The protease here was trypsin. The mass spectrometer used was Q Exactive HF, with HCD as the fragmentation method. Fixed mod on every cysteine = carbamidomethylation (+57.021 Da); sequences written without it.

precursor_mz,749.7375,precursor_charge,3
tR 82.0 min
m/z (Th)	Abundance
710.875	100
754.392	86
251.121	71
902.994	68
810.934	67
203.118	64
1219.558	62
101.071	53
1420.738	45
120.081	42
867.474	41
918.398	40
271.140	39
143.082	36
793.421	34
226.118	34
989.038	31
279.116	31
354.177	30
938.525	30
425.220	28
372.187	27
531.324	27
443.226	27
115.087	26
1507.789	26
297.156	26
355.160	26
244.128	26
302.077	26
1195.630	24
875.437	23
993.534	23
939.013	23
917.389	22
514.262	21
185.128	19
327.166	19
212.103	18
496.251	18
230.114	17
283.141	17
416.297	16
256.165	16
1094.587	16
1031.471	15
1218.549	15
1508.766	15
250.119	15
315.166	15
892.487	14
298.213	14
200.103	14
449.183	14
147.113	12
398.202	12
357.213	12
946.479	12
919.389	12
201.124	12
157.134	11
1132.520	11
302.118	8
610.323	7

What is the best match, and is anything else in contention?
- AAQTAAIISPQTTTVFDDRLK, confident

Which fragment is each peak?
[(101.071, "imm. Q"), (115.087, "a_2"), (120.081, "imm. F"), (143.082, "b_2"), (147.113, "y_1"), (157.134, "internal AI-CO"), (185.128, "internal AI"), (200.103, "internal AQ"), (201.124, "internal IS"), (212.103, "internal QT-H2O"), (226.118, "internal PQ"), (230.114, "internal QT"), (244.128, "internal TAA"), (256.165, "internal AAI"), (271.140, "b_3"), (298.213, "internal AII"), (315.166, "y_5-NH3++"), (327.166, "internal PQT"), (354.177, "b_4-H2O"), (355.160, "b_4-NH3"), (357.213, "internal TAAI"), (372.187, "b_4"), (416.297, "y_3"), (425.220, "b_5-H2O"), (443.226, "b_5"), (496.251, "b_6-H2O"), (514.262, "b_6"), (531.324, "y_4"), (610.323, "b_7-NH3"), (710.875, "y_12++"), (754.392, "y_13++"), (793.421, "y_6"), (810.934, "y_14++"), (867.474, "y_15++"), (892.487, "y_7"), (902.994, "y_16++"), (989.038, "y_18++"), (993.534, "y_8"), (1094.587, "y_9"), (1195.630, "y_10"), (1420.738, "y_12"), (1507.789, "y_13")]

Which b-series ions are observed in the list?
b2, b3, b4, b5 and b6.

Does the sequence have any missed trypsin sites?
Yes, 1: after R19.

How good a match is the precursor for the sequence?
Theory gives m/z 749.7375; the error is then 0.0 ppm.

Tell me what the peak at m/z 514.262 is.
The ion b_6 gives the peak at m/z 514.262; it corresponds to the first 6 residues (AAQTAA), charge 1+.